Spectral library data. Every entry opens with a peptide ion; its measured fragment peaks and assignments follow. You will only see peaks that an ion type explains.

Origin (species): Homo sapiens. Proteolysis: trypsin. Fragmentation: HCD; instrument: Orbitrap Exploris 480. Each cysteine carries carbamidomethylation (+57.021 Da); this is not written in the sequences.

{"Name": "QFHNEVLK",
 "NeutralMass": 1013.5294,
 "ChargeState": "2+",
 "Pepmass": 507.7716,
 "peakList": {"120.081": [5, "imm. F"], "129.102": [33, "y(1)-H2O"], "130.086": [27, "y(1)-NH3"], "147.113": [47, "y(1)"], "242.186": [3, "y(2)-H2O"], "244.093": [4, "internal-NE"], "248.139": [17, "a(2)"], "258.124": [8, "b(2)-H2O"], "260.197": [20, "y(2)"], "276.135": [3, "b(2)"], "319.638": [6, "b(5)-H2O^2"], "343.161": [3, "internal-NEV"], "359.265": [7, "y(3)"], "369.172": [10, "b(6)-H2O^2"], "370.208": [25, "y(6)^2"], "381.152": [4, "internal-HNE"], "396.167": [8, "b(3)-NH3"], "413.193": [4, "b(3)"], "480.220": [7, "internal-HNEV"], "488.308": [6, "y(4)"], "498.767": [100, "parent-H2O^2"], "499.258": [90, "parent-NH3^2"], "510.209": [7, "b(4)-NH3"], "602.351": [22, "y(5)"], "638.268": [10, "b(5)-H2O"], "639.251": [23, "b(5)-NH3"], "656.280": [5, "b(5)"], "737.336": [15, "b(6)-H2O"], "738.318": [21, "b(6)-NH3"], "739.410": [35, "y(6)"], "755.346": [11, "b(6)"], "850.421": [8, "b(7)-H2O"], "851.403": [8, "b(7)-NH3"], "868.433": [3, "b(7)"], "886.479": [5, "y(7)"]}}
Probability correct: 99%

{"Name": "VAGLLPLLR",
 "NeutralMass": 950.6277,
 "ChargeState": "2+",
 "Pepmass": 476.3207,
 "peakList": {"143.118": [54, "a(2)"], "171.113": [44, "b(2)"], "228.134": [31, "b(3)"], "242.150": [16, "internal-AGL"], "341.219": [21, "b(4)"], "498.339": [100, "y(4)"], "611.423": [24, "y(5)"], "781.529": [93, "y(7)"], "852.564": [38, "y(8)"]}}
Probability correct: 99%

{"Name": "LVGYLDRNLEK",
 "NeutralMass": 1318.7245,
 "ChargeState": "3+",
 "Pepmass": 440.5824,
 "peakList": {"129.102": [12, "y(1)-H2O"], "130.086": [13, "y(1)-NH3"], "136.076": [15, "imm. Y"], "147.113": [16, "y(1)"], "185.165": [50, "a(2)"], "213.160": [6, "b(2)"], "258.145": [8, "y(2)-H2O"], "444.252": [4, "y(7)^2"], "525.783": [10, "y(8)^2"], "545.781": [3, "y(9)-NH3^2"], "554.294": [100, "y(9)^2"], "603.827": [25, "y(10)^2"], "774.410": [5, "y(6)"], "887.496": [6, "y(7)"]}}
Probability correct: 99%